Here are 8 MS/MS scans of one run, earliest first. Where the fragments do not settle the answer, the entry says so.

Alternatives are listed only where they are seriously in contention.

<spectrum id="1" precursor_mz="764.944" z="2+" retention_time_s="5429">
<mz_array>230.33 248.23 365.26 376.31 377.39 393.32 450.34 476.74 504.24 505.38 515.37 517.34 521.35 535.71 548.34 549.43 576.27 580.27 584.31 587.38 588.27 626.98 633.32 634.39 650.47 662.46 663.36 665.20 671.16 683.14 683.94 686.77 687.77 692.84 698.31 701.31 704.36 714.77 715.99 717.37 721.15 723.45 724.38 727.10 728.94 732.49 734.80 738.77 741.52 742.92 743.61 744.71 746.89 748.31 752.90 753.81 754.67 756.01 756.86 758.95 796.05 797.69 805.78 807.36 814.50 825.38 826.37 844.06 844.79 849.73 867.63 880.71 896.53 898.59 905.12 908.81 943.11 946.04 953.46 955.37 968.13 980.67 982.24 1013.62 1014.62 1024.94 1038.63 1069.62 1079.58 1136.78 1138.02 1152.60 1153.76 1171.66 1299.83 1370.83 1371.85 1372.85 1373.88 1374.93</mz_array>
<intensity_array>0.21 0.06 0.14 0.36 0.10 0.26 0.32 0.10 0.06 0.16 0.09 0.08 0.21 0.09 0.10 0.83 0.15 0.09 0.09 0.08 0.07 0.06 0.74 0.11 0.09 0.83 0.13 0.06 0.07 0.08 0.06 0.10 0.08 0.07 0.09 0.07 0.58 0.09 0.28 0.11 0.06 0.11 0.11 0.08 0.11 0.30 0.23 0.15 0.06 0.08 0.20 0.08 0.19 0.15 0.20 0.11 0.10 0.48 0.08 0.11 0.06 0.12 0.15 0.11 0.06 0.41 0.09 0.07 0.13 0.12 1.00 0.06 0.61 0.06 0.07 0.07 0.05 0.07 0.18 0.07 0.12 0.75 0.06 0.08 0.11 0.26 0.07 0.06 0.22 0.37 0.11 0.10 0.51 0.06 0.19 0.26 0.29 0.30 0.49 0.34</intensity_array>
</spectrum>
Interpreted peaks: 376.31 (y1 +K(tmt)), 505.38 (y2 +Q(deam)), 576.27 (y3 +A), 633.32 (y4 +G), 704.36 (y5 +A), 867.63 (y6 +Y), 980.67 (y7 +I), 1079.58 (y8 +V), 1136.78 (y9 +G), 393.32 (b1 +(tmt)-Y), 450.34 (b2 +G), 549.43 (b3 +V), 662.46 (b4 +I), 825.38 (b5 +Y), 896.53 (b6 +A), 953.46 (b7 +G), 1153.76 (b9 +AQ(deam)), 365.26 (a1), 521.35 (a3), 756.01 (p-H2O++), 377.39 (y1 M+1), 663.36 (b4 M+1), 826.37 (b5 M+1)
Shortlist:
1. (tmt)-YGVIYAGAQ(deam)K(tmt): firm
Protein's organism: Paratrimastix pyriformis

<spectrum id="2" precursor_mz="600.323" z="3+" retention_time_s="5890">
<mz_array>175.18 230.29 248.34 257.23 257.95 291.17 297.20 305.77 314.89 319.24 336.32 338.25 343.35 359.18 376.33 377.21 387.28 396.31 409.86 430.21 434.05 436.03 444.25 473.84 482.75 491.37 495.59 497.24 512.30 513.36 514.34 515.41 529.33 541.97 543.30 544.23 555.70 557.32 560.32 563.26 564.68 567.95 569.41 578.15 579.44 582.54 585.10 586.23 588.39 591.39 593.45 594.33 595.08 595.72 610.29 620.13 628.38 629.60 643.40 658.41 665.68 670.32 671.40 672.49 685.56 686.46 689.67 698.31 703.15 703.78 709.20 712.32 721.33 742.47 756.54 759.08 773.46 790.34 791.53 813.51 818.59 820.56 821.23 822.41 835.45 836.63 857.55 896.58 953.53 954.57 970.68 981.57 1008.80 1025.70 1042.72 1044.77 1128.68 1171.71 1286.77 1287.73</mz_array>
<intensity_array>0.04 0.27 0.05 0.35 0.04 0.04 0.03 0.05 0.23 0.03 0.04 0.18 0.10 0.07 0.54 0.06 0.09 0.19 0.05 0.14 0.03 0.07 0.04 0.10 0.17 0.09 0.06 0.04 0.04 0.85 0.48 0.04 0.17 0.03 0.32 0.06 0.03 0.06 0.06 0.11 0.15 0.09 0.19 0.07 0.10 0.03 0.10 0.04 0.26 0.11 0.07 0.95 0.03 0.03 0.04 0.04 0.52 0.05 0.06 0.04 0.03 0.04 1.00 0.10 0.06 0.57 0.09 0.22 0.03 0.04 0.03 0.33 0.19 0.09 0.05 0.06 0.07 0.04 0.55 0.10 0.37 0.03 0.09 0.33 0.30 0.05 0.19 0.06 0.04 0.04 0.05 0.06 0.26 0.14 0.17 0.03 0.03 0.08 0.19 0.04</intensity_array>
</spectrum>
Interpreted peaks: 376.33 (y1 +K(tmt)), 513.36 (y2 +H), 257.23 (y2++), 628.38 (y3 +D), 314.89 (y3++), 791.53 (y4 +Y), 396.31 (y4++), 981.57 (y5 +W(kyn)), 491.37 (y5++), 1128.68 (y6 +F), 564.68 (y6++), 685.56 (y8++ +LQ), 721.33 (y9++ +A), 359.18 (b1 +(tmt)-E), 430.21 (b2 +A), 543.30 (b3 +L), 671.40 (b4 +Q), 818.59 (b5 +F), 409.86 (b5++), 1008.80 (b6 +W(kyn)), 1171.71 (b7 +Y), 1286.77 (b8 +D), 712.32 (b9++ +H), 773.46 (y4-H2O), 594.33 (p-H2O+++), 377.21 (y1 M+1), 544.23 (b3 M+1), 672.49 (b4 M+1), 1287.73 (b8 M+1)
Shortlist:
1. (tmt)-EALQFW(kyn)YDHK(tmt): good

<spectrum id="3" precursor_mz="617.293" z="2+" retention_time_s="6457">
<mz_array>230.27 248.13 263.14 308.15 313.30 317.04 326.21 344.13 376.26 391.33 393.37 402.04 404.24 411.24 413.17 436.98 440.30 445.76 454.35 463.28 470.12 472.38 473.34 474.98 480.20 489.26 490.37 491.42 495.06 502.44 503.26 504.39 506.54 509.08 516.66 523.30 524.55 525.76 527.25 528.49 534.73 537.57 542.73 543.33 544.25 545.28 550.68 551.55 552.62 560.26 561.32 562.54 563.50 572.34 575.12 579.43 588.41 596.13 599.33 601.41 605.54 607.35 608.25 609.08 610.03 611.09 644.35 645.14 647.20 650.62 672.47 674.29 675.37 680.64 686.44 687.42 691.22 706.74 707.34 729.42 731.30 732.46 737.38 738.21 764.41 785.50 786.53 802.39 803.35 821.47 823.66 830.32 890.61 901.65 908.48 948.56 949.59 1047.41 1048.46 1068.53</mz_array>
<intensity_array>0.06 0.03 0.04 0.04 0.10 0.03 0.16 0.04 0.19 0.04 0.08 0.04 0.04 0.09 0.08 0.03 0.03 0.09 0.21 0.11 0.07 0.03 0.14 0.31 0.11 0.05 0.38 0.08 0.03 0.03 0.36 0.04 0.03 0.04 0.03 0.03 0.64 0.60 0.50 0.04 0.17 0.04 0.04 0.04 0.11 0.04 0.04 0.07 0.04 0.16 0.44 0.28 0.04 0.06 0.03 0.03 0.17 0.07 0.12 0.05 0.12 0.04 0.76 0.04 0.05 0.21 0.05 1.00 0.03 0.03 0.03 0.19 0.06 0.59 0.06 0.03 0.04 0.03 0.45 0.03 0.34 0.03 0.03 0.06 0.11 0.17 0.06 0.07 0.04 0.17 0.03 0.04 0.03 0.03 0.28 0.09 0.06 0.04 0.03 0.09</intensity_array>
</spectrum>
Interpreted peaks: 326.21 (y2 +C(cam)F), 413.17 (y3 +S), 470.12 (y4 +G), 527.25 (y5 +G), 674.29 (y6 +F), 731.30 (y7 +G), 830.32 (y8 +V), 404.24 (b2 +(tmt)-SS), 503.26 (b3 +V), 560.26 (b4 +G), 707.34 (b5 +F), 764.41 (b6 +G), 821.47 (b7 +G), 908.48 (b8 +S), 1068.53 (b9 +C(cam)), 308.15 (y2-H2O), 376.26 (a2), 608.25 (p-H2O++), 504.39 (b3 M+1), 675.37 (y6 M+1), 732.46 (y7 M+1)
Shortlist:
1. (tmt)-SSVGFGGSC(cam)F: firm
Protein's organism: Paratrimastix pyriformis

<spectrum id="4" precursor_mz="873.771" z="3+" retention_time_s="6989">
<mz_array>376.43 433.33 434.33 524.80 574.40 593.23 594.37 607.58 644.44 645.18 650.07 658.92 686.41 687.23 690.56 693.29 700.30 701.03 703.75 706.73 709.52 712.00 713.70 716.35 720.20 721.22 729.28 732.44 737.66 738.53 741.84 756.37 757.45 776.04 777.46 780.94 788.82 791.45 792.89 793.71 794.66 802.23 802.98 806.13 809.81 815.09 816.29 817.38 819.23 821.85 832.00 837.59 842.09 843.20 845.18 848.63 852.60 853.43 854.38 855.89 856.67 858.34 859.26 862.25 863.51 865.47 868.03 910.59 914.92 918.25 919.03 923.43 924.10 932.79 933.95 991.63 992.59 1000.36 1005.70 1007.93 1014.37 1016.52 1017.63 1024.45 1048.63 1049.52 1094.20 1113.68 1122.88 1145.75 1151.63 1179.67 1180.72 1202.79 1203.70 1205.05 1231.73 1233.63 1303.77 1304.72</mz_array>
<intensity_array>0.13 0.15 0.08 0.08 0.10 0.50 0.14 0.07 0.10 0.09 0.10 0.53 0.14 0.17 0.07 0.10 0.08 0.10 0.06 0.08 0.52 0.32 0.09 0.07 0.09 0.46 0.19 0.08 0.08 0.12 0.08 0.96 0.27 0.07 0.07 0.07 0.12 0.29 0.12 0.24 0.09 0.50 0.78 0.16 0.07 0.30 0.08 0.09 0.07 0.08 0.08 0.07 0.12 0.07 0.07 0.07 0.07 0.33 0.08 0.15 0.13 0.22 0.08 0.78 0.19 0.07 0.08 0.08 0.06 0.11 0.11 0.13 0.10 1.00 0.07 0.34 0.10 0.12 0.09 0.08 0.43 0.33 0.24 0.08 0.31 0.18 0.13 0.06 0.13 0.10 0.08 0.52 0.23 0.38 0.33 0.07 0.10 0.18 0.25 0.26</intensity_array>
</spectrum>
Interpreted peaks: 376.43 (y1 +K(tmt)), 433.33 (y2 +G), 593.23 (y3 +C(cam)), 756.37 (y4 +Y), 1016.52 (y6 +FI), 1145.75 (y7 +Q(deam)), 1202.79 (y8 +G), 1303.77 (y9 +T), 721.22 (y10++ +H), 815.09 (y12++ +GM), 914.92 (y14++ +AE), 791.45 (b5), 991.63 (b7 +AE), 1048.63 (b8 +G), 1179.67 (b9 +M), 658.92 (b10++ +H), 709.52 (b11++ +T), 802.23 (b13++ +GQ(deam)), 932.79 (b15++ +FI), 1014.37 (b16++ +Y), 1094.20 (b17++ +C(cam)), 777.46 (y11-H2O++), 650.07 (b10-H2O++), 1113.68 (b18-H2O++), 524.80 (y11+++ or b8++), 868.03 (p-H2O+++), 594.37 (y3 M+1), 757.45 (y4 M+1), 992.59 (b7 M+1), 1017.63 (y6 M+1), 1049.52 (b8 M+1), 1180.72 (b9 M+1), 1203.70 (y8 M+1)
Shortlist:
1. (tmt)-ETFLAAEGMHTGQ(deam)FIYC(cam)GK(tmt): good
Protein's organism: Paratrimastix pyriformis

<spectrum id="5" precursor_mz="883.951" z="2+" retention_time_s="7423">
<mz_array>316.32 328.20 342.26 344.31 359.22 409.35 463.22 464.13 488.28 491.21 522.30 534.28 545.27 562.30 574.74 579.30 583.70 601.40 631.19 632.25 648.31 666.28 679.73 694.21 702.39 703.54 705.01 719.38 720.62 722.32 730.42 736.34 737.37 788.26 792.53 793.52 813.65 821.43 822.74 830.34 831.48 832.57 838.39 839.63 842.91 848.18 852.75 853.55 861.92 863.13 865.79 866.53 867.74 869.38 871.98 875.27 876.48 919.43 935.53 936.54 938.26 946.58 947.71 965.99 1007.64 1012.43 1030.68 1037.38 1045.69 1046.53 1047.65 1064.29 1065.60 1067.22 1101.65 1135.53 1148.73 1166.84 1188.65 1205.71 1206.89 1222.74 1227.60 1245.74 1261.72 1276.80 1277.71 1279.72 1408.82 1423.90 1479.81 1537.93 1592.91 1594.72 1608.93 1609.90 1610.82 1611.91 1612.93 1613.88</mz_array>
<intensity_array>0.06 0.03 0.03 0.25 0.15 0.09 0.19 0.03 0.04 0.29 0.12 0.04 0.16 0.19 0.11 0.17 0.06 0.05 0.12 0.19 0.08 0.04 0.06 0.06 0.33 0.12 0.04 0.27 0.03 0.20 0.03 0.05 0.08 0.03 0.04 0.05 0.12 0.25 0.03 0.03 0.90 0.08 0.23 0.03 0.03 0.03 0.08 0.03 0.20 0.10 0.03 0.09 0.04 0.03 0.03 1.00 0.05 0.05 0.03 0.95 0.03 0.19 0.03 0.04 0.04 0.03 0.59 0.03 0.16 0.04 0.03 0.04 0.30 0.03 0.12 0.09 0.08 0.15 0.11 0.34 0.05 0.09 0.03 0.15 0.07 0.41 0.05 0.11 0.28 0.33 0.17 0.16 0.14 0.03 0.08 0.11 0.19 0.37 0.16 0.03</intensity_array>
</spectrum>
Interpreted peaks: 359.22 (y3 +ALR), 488.28 (y4 +E), 601.40 (y5 +L), 702.39 (y6 +T), 831.48 (y7 +Q(deam)), 946.58 (y8 +D), 1045.69 (y9 +V), 1205.71 (y10 +C(cam)), 1276.80 (y11 +A), 1423.90 (y12 +F), 344.31 (b1 +(tmt)-N), 491.21 (b2 +F), 562.30 (b3 +A), 722.32 (b4 +C(cam)), 821.43 (b5 +V), 936.54 (b6 +D), 1065.60 (b7 +Q(deam)), 1166.84 (b8 +T), 1279.72 (b9 +L), 1408.82 (b10 +E), 1479.81 (b11 +A), 1592.91 (b12 +L), 342.26 (y3-NH3), 1188.65 (y10-NH3), 545.27 (b3-NH3), 919.43 (b6-NH3), 1148.73 (b8-H2O), 1261.72 (b9-H2O), 316.32 (a1), 463.22 (a2), 534.28 (a3), 793.52 (a5), 875.27 (p-H2O++), 703.54 (y6 M+1), 832.57 (y7 M+1), 947.71 (y8 M+1), 1046.53 (y9 M+1), 1206.89 (y10 M+1), 1277.71 (y11 M+1)
Shortlist:
1. (tmt)-NFAC(cam)VDQ(deam)TLEALR: firm
Protein's organism: Paratrimastix pyriformis

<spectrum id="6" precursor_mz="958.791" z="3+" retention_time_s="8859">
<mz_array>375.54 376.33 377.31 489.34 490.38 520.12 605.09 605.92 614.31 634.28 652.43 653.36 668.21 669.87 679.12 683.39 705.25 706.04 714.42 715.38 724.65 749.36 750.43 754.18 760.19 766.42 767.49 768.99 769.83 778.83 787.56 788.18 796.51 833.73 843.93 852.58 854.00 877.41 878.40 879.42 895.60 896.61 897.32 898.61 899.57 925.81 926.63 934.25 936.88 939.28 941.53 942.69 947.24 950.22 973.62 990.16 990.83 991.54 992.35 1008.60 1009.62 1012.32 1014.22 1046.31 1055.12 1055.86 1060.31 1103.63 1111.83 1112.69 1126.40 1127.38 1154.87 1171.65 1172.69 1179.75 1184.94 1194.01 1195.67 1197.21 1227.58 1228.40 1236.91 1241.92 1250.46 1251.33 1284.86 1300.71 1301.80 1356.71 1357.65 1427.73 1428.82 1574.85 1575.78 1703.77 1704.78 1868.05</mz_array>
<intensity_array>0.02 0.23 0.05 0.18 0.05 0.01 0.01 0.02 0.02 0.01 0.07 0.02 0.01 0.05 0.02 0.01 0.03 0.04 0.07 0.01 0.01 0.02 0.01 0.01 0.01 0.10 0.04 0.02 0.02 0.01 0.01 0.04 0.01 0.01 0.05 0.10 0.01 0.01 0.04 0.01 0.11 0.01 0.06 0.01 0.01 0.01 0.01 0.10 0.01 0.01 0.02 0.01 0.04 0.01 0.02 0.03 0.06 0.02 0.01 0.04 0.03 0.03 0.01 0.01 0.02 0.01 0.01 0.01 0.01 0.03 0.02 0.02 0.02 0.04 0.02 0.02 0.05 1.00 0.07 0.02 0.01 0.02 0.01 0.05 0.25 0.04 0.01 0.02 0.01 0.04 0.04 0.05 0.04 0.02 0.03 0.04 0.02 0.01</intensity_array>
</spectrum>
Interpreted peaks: 376.33 (y1 +K(tmt)), 489.34 (y2 +I), 652.43 (y3 +Y), 895.60 (y5 +QN(deam)), 1008.60 (y6 +L), 1171.65 (y7 +Y), 897.32 (b5), 1012.32 (b6 +D), 1356.71 (b9 +NTE), 679.12 (b9++), 1427.73 (b10 +A), 714.42 (b10++), 1574.85 (b11 +F), 788.18 (b11++), 1703.77 (b12 +E), 852.58 (b12++), 934.25 (b13++ +Y), 1250.46 (b18++), 991.54 (y6-NH3), 669.87 (b9-H2O++), 377.31 (y1 M+1), 653.36 (y3 M+1), 896.61 (y5 M+1), 992.35 (y6-NH3 M+1), 1009.62 (y6 M+1), 1172.69 (y7 M+1), 1357.65 (b9 M+1), 1428.82 (b10 M+1), 1575.78 (b11 M+1), 1704.78 (b12 M+1)
Shortlist:
1. (tmt)-DYC(cam)TQDNTEAFEYLQN(deam)YIK(tmt): tentative
2. (tmt)-DYC(cam)TQDNTEAFEYLQ(deam)NYIK(tmt): speculative
Protein's organism: Paratrimastix pyriformis

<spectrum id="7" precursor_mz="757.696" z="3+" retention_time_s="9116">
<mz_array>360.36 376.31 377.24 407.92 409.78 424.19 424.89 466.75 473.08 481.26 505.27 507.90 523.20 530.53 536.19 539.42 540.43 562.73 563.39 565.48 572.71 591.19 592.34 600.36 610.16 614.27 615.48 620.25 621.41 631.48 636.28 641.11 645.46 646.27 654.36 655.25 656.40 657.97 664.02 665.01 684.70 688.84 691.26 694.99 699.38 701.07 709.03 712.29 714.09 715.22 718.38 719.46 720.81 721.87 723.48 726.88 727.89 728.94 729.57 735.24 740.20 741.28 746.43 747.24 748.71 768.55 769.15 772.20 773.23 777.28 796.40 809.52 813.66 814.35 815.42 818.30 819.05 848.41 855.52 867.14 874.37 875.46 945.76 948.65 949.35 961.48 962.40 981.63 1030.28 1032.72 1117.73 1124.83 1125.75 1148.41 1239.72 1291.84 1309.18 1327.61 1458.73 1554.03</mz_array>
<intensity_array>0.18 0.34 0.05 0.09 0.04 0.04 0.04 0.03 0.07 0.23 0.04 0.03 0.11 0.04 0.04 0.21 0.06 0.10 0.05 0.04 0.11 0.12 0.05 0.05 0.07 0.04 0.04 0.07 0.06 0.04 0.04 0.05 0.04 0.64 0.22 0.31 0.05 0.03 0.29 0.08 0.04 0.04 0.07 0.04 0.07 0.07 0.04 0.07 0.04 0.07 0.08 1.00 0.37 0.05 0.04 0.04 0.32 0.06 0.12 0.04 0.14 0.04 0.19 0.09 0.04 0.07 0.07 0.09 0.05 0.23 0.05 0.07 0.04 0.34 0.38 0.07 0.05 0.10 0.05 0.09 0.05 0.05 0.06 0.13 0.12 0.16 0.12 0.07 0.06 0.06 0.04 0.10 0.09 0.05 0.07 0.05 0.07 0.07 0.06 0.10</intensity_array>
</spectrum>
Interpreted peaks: 376.31 (y1 +K(tmt)), 539.42 (y2 +Y), 654.36 (y3 +D), 814.35 (y4 +C(cam)), 407.92 (y4++), 712.29 (y9++), 777.28 (y10++ +Q(deam)), 591.19 (b3 +(tmt)-DFV), 719.46 (b4 +Q), 360.36 (b4++), 848.41 (b5 +Q(deam)), 961.48 (b6 +L), 481.26 (b6++), 562.73 (b7++ +Y), 1239.72 (b8 +D), 664.02 (b9++ +S), 729.57 (b10++ +M), 867.14 (b12++ +C(cam)D), 948.65 (b13++ +Y), 796.40 (y4-H2O), 720.81 (b10-H2O++), 377.24 (y1 M+1), 540.43 (y2 M+1), 592.34 (b3 M+1), 962.40 (b6 M+1)
Shortlist:
1. (tmt)-DFVQQ(deam)LYDSMC(cam)DYK(tmt): fair
2. (tmt)-DFVQ(deam)QLYDSMC(cam)DYK(tmt): speculative
Protein's organism: Paratrimastix pyriformis

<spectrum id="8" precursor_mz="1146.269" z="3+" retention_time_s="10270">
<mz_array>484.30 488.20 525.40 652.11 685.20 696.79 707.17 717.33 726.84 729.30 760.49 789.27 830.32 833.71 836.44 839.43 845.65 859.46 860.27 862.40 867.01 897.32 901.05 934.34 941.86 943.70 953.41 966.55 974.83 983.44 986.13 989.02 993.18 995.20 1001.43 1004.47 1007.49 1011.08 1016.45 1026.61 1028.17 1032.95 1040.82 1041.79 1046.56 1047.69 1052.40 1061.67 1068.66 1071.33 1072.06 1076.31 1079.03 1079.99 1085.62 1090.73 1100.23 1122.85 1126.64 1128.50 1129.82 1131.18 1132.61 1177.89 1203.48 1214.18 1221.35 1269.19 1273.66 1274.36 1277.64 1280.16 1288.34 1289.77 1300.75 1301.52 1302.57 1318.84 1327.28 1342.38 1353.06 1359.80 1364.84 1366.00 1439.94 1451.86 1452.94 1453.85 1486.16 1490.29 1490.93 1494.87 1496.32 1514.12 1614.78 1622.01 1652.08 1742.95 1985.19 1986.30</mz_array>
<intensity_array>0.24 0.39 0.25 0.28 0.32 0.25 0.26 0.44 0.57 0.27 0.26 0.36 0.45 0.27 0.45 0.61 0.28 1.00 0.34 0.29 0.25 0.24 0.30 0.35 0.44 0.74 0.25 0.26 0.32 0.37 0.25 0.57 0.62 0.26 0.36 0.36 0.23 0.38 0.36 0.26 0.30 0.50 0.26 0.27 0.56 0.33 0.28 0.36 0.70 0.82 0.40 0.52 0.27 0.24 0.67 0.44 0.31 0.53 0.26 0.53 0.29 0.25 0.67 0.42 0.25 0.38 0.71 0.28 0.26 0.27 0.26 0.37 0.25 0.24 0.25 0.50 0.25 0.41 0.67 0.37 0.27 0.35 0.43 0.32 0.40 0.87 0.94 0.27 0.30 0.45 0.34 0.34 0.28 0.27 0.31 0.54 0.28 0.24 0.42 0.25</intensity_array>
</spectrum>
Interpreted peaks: 836.44 (y5), 983.44 (y6 +F), 1364.84 (y10), 1451.86 (y11 +S), 1622.01 (y13 +AV), 1068.66 (y18++), 1132.61 (y20++ +GA), 859.46 (b7), 1085.62 (b9 +PE), 1614.78 (b15), 943.70 (b18++ +SLA), 1985.19 (b19 +V), 993.18 (b19++), 1177.89 (b23++), 966.55 (y6-NH3), 1076.31 (b21-H2O++), 1300.75 (b12 or b25++), 860.27 (b7 M+1), 1366.00 (y10 M+1), 1452.94 (y11 M+1), 1986.30 (b19 M+1)
Shortlist:
1. (tmt)-SDAVSGLPESGAPC(cam)GSLAVSPNAVFALFEK(tmt) as its M+1 isotope: good
Protein's organism: Paratrimastix pyriformis

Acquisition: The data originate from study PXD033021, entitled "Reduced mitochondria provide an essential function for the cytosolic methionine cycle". Sample origin: Paratrimastix pyriformis. The sample: material: cells; tmt channels: differential centrifugation subcellular fractions (LOPIT). Proteolytic enzyme: trypsin. Run on Orbitrap Fusion, fragmented with CID. The fragment scans are low resolution (about ±0.5 m/z).